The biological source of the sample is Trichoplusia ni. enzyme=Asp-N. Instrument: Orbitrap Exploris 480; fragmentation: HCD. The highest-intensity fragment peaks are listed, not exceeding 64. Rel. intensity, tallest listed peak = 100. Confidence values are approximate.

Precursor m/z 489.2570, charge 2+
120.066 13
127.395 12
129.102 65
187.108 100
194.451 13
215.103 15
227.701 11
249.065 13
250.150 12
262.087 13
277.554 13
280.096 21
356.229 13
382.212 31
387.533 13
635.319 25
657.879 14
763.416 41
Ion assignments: 120.066: y1, 187.108: a2, 215.103: b2, 262.087: y2-H2O, 280.096: y2, 356.229: internal NKI, 382.212: y6++, 635.319: y5, 763.416: y6
Proposed peptide: DVKNKIC(cam)T
Posterior probability: 0.98
Share of listed intensity explained: 62%